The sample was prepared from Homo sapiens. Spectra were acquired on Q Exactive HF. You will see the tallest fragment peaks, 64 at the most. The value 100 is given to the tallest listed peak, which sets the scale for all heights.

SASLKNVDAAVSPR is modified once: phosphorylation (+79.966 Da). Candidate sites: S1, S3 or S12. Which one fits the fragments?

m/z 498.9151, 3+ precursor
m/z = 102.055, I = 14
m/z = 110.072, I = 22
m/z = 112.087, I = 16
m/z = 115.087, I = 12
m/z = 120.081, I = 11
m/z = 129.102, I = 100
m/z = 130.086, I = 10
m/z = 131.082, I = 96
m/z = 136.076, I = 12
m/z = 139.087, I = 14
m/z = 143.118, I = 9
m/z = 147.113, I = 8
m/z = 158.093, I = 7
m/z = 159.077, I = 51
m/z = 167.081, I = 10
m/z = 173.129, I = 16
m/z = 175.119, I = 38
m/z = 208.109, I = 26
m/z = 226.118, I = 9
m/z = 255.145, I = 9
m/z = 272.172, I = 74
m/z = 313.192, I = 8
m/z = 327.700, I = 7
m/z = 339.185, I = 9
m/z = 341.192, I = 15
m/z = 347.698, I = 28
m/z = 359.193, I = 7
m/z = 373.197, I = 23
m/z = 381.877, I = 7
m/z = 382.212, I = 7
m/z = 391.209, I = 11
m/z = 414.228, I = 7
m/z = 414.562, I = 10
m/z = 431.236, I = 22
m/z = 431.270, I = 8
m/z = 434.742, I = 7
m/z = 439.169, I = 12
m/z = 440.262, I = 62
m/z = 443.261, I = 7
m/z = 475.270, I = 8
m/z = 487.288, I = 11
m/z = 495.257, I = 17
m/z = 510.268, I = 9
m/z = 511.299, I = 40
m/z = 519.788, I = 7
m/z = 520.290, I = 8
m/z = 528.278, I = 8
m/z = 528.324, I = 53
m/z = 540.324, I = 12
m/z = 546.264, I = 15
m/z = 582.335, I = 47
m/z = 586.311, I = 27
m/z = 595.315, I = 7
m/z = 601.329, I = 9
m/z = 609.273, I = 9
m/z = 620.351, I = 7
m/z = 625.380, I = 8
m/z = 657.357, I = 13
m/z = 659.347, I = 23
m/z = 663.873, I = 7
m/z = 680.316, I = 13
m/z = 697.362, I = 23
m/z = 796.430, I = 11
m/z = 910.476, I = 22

Fits S12, not S3: b_5 at 487.288, y_5 at 609.273 and y_6 at 680.316. Looking at b_2 at 159.077, b_5 at 487.288 and y_6 at 680.316, the match is with S12, not with S1. The site turns out to be S12: SASLKNVDAAVS(+79.97)PR.

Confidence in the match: secure
Peak assignments:
| m/z | ion |
|---|---|
| 175.119 | y_1 |
| 272.172 | y_2 |
| 439.169 | y_3 |
| 609.273 | y_5 |
| 680.316 | y_6 |
| 159.077 | b_2 |
| 359.193 | b_4 |
| 487.288 | b_5 |
| 601.329 | b_6 |
| 158.093 | y_1-NH3 |
| 255.145 | y_2-NH3 |
| 440.262 | y_4-H3PO4 |
| 511.299 | y_5-H3PO4 |
| 582.335 | y_6-H3PO4 |
| 697.362 | y_7-H3PO4 |
| 796.430 | y_8-H3PO4 |
| 910.476 | y_9-H3PO4 |
| 519.788 | b_11-H2O++ |
| 131.082 | a_2 |
| 443.261 | internal-SLKN |
| 112.087 | R-NH3 immonium |
| 520.290 | b_11-H2O++ isotope |